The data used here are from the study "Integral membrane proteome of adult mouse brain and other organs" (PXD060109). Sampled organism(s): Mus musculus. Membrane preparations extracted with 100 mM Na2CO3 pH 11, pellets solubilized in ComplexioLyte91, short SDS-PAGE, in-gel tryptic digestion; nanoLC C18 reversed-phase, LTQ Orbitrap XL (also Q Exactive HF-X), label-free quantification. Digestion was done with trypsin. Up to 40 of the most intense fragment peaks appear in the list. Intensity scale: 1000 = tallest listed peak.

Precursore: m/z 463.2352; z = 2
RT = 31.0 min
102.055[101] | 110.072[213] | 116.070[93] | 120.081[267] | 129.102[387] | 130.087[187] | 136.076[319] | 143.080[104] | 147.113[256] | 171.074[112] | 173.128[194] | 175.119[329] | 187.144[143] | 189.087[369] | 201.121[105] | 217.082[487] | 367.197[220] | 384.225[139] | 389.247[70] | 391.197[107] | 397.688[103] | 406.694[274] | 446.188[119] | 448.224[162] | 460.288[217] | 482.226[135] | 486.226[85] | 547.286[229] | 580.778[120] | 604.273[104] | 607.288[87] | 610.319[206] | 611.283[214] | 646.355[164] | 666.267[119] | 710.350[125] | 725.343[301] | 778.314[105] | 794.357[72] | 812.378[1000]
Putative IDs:
1. ISDKDGYK (confident)
Modifications: none; Molecular formula: C40H64N10O15; Monoisotopic mass: 924.4553 Da; Precursor error: +0.6 ppm; Cleavages seen: 6 of 7; Peptide ends: one end was not made by the enzyme
Assignments: y(1)-H2O = 129.102, y(1)-NH3 = 130.087, immonium Y = 136.076, y(1) = 147.113, a(2) = 173.128, b(2) = 201.121, y(3) = 367.197, y(7)-H2O 2+ = 397.688, y(7) 2+ = 406.694, internal SDKD = 446.188, y(4) = 482.226, y(5) = 610.319, y(6) = 725.343, y(7) = 812.378